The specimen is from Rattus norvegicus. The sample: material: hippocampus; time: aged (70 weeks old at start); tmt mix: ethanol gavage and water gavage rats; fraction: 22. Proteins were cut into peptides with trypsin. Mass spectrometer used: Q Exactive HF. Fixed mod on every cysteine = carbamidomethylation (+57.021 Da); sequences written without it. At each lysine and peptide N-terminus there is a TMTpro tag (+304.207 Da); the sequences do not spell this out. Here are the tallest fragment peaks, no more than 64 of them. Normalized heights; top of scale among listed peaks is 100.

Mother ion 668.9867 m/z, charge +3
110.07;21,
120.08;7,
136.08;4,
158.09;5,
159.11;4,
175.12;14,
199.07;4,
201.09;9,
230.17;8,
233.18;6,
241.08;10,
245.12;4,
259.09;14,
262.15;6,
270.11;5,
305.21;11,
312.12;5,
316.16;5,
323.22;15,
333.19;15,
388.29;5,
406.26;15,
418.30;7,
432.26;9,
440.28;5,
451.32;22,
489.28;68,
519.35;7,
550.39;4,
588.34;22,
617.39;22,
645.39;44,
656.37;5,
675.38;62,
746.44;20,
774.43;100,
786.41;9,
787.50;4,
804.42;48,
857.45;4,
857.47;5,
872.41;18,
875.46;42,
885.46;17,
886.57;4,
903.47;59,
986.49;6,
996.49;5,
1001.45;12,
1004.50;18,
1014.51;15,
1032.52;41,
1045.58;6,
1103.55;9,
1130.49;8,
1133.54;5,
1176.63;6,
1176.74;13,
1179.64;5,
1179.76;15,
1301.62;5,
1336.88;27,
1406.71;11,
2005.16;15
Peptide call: TLS[Phospho]GEEEAESVGVASR
Match confidence: 0.99
Competing matches: none close
Formula: C73[13C]7H135N20[15N]2O35P
Matched intensity: 69%
Cleavages seen: 13 of 15
Protein match: BLOC-1-related complex subunit 6 (Borcs6, Q66H43)
Organism: Rattus norvegicus
Interpreted peaks: [(158.09, "y1-NH3"), (175.12, "y1"), (201.09, "internal EA"), (241.08, "internal EE-H2O"), (245.12, "y2-NH3"), (259.09, "internal EE"), (262.15, "y2"), (305.21, "tag ion"), (316.16, "y3-NH3"), (333.19, "y3"), (406.26, "b1"), (432.26, "y4"), (489.28, "y5"), (519.35, "b2"), (588.34, "y6"), (645.39, "b4-H3PO4"), (675.38, "y7"), (774.43, "b5-H3PO4"), (786.41, "y8-H2O"), (804.42, "y8"), (857.45, "y9-H2O"), (872.41, "b5"), (875.46, "y9"), (903.47, "b6-H3PO4"), (986.49, "y10-H2O"), (1001.45, "b6"), (1004.50, "y10"), (1032.52, "b7-H3PO4"), (1103.55, "b8-H3PO4"), (1130.49, "b7"), (1133.54, "y11")]